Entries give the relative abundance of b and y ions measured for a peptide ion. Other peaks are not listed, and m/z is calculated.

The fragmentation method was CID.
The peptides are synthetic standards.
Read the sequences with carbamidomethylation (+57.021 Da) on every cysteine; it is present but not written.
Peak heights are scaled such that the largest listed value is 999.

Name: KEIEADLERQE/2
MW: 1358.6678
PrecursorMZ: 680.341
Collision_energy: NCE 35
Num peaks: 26
258.145 172 b2
276.119 33 y2
286.158 11 b5^2+
343.671 2 b6^2+
371.229 148 b3
395.190 4 y6^2+
400.213 11 b7^2+
432.220 412 y3
495.230 9 y8^2+
500.271 130 b4
542.785 158 b9^2+
551.772 82 y9^2+
561.263 290 y4
571.309 150 b5
606.815 517 b10^2+
674.347 645 y5
686.336 108 b6
789.374 587 y6
799.420 113 b7
860.411 967 y7
928.462 204 b8
989.453 749 y8
1084.563 187 b9
1102.537 999 y9
1212.622 9 b10
1231.580 718 y10

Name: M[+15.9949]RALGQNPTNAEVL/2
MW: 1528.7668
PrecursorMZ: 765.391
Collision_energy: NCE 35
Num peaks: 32
231.170 8 y2
304.144 5 b2
360.213 9 y3
375.181 11 b3
394.198 1 b7^2+
431.250 10 y4
442.724 1 b8^2+
488.265 56 b4
493.248 3 b9^2+
545.286 14 b5
545.293 14 y5
550.269 34 b10^2+
585.788 71 b11^2+
646.341 7 y6
650.309 516 b12^2+
673.345 82 b6
691.873 103 y13^2+
699.843 999 b13^2+
743.393 145 y7
787.388 189 b7
857.436 42 y8
884.441 6 b8
985.488 49 b9
985.495 49 y9
1042.516 49 y10
1099.531 72 b10
1155.600 13 y11
1170.568 48 b11
1226.638 10 y12
1299.611 35 b12
1382.739 1 y13
1398.679 1 b13

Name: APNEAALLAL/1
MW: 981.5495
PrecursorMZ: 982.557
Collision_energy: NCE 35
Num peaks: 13
283.140 1 b3
412.183 120 b4
429.307 6 y4
483.220 83 b5
500.344 10 y5
554.257 72 b6
571.381 7 y6
667.341 289 b7
700.424 6 y7
780.425 907 b8
814.467 10 y8
851.462 999 b9
911.520 3 y9

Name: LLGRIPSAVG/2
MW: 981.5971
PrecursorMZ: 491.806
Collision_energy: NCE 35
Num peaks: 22
175.108 64 y2
227.175 75 b2
246.145 12 y3
277.195 5 b5^2+
284.197 7 b3
333.177 7 y4
350.211 3 y7^2+
369.237 7 b7^2+
404.756 186 b8^2+
430.230 238 y5
435.264 24 y9^2+
440.298 206 b4
454.290 999 b9^2+
543.314 12 y6
553.382 256 b5
650.435 14 b6
699.415 21 y7
737.467 23 b7
756.436 312 y8
808.504 259 b8
869.520 18 y9
907.572 1 b9

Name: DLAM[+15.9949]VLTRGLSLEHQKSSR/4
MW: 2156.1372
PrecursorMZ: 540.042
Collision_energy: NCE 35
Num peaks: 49
159.764 1 y4^3+
175.095 7 y3^2+
175.119 7 y1
202.450 8 y5^3+
229.118 35 b2
239.143 1 y4^2+
248.137 1 y6^3+
262.151 4 y2
291.151 1 y7^3+
300.155 11 b3
303.172 2 y5^2+
349.183 5 y3
357.856 8 y9^3+
371.701 26 y6^2+
395.551 3 y10^3+
436.223 16 y7^2+
447.191 13 b4
458.750 17 b8^2+
466.592 19 y12^3+
477.278 12 y4
487.260 20 b9^2+
492.765 18 y8^2+
500.274 87 y13^3+
546.259 4 b5
587.318 8 b11^2+
592.823 8 y10^2+
605.337 21 y5
620.004 196 y16^3+
621.333 53 y11^2+
643.860 999 b12^2+
659.343 12 b6
661.682 10 b18^3+
681.377 6 y18^3+
708.382 4 b13^2+
742.395 8 y6
749.908 1 y13^2+
760.391 6 b7
776.911 9 b14^2+
806.450 1 y14^2+
855.984 1 y15^2+
871.438 4 y7
916.492 2 b8
929.502 1 y16^2+
948.504 1 b17^2+
973.514 9 b9
984.522 1 y8
1086.598 1 b10
1173.630 1 b11
1286.714 1 b12

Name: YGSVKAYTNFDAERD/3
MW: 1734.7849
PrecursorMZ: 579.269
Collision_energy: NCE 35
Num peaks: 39
210.098 1 y3^2+
221.092 55 b2
245.616 15 y4^2+
268.147 1 b5^2+
290.146 96 y2
303.130 22 y5^2+
308.124 31 b3
376.664 183 y6^2+
385.198 20 b7^2+
407.193 54 b4
419.188 261 y3
433.686 109 y7^2+
435.721 41 b8^2+
484.209 291 y8^2+
490.226 644 y4
492.743 164 b9^2+
535.287 257 b5
566.277 334 b10^2+
601.260 25 y10^2+
605.253 999 y5
606.325 387 b6
623.791 516 b11^2+
659.309 105 b12^2+
665.307 127 y11^2+
714.841 155 y12^2+
723.830 35 b13^2+
752.321 347 y6
758.357 360 y13^2+
769.388 107 b7
786.868 191 y14^2+
801.881 104 b14^2+
866.364 68 y7
870.436 114 b8
967.412 65 y8
984.479 235 b9
1130.475 2 y9
1131.547 15 b10
1201.512 3 y10
1246.574 1 b11

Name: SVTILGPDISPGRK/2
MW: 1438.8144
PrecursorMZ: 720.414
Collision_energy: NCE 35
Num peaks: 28
288.155 69 b3
303.214 7 y2
360.235 6 y3
401.239 102 b4
435.246 14 y8^2+
457.288 153 y4
463.756 44 y9^2+
514.324 67 b5
520.298 100 y10^2+
544.320 220 y5
571.345 48 b6
576.840 57 y11^2+
627.364 268 y12^2+
647.362 15 b13^2+
657.404 367 y6
668.398 2 b7
772.431 15 y7
783.425 69 b8
869.484 466 y8
896.509 26 b9
926.505 999 y9
983.541 22 b10
1039.589 313 y10
1080.594 2 b11
1137.615 1 b12
1152.674 28 y11
1253.721 17 y12
1293.716 26 b13